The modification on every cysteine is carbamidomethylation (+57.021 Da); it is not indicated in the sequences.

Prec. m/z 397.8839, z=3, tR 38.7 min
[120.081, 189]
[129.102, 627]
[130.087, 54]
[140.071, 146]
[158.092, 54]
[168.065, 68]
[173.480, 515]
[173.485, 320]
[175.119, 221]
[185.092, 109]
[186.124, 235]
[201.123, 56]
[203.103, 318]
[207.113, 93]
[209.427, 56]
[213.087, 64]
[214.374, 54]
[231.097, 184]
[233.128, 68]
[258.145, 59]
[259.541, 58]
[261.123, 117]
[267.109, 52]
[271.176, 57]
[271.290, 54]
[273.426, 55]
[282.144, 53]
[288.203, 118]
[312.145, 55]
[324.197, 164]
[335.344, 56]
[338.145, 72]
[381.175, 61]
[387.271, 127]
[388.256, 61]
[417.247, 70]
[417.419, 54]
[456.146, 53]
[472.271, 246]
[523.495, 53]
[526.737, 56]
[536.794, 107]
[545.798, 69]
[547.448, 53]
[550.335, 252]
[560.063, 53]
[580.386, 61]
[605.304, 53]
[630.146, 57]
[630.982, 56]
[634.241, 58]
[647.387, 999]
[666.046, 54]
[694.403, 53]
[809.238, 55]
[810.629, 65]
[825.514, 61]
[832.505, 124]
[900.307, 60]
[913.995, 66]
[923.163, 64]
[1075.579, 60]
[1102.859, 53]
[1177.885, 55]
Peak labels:
175.119	y1
288.203	y2
387.271	y3
550.335	y4
647.387	y5
324.197	y5²⁺
832.505	y7
545.798	y9²⁺
231.097	b2
158.092	y1-NH3
271.176	y2-NH3
472.271	y8-H2O²⁺
536.794	y9-H2O²⁺
213.087	b2-H2O
203.103	a2
Matches: {"TEEGKPYVLR": "very strong"}
Molecular formula: C53H86N14O17
Monoisotopic mass: 1190.6295 Da
Error: +0.3 ppm
Share of listed intensity explained: 40%
Bond coverage: 8 of 9
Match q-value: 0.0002
Organism: Chlamydomonas reinhardtii
Order taken from the database: G4-K5

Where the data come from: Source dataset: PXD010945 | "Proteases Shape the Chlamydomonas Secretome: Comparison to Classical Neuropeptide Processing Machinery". Sample from Chlamydomonas reinhardtii. The digesting enzyme was trypsin. Measured on Orbitrap Fusion (HCD).